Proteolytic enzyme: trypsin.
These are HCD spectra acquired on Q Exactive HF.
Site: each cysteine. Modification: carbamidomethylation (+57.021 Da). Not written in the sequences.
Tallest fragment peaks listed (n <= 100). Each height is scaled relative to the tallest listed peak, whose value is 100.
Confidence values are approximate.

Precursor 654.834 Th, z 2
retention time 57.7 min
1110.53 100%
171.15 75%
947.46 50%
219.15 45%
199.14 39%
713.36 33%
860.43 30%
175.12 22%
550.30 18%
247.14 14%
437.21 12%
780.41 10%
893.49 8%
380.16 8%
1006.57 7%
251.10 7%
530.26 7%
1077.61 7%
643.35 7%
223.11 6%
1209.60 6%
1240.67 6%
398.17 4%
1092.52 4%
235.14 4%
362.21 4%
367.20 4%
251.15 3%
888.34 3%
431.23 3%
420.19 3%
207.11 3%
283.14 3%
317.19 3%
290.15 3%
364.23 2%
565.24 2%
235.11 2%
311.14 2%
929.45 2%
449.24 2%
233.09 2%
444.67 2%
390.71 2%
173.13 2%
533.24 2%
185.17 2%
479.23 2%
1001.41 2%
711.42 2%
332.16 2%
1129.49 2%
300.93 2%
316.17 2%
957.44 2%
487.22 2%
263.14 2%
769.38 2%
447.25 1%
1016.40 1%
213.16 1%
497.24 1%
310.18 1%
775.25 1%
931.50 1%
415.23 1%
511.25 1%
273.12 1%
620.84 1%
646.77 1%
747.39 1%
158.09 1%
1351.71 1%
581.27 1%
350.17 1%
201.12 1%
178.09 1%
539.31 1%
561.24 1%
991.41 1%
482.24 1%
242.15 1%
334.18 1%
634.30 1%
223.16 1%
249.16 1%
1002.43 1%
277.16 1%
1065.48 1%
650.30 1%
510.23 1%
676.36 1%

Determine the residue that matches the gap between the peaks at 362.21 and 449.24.
The separation is 87.03, consistent with serine (S) at residue mass 87.03.

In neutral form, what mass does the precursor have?
1307.653 Da, obtained as 2 × (m/z − 1.00728).

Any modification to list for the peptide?
No, nothing to report.

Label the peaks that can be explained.
y(1): 175.12
y(2): 290.15
y(3): 437.21
y(4): 550.30
y(5): 713.36
y(6): 860.43
y(7): 947.46
y(8): 1110.53
y(9): 1209.60
b(2): 199.14
b(3): 362.21
b(4): 449.24
y(1)-NH3: 158.09
y(2)-NH3: 273.12
y(3)-NH3: 420.19
y(7)-H2O: 929.45
y(8)-H2O: 1092.52
b(4)-H2O: 431.23
a(2): 171.15
int(SF-CO): 207.11
int(YS-CO): 223.11
int(YS-H2O): 233.09
int(SF): 235.11
int(VY-CO): 235.14
int(YI-CO): 249.16
int(YS): 251.10
int(VY): 263.14
int(YI): 277.16
int(FY-CO): 283.14
int(FY): 311.14
int(VYS-H2O): 332.16
int(VYS): 350.17
int(YSF-H2O): 380.16
int(YSF): 398.17
int(VYSF): 497.24
int(SFYI): 511.25
int(YSFY): 561.24

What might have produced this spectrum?
  VVYSFYIFDR | 0.99

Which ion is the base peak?
At m/z 1110.53 the ion is y(8), which denotes the last 8 residues (YSFYIFDR), charge 1+.

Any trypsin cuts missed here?
None present.

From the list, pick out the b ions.
b2, b3 and b4.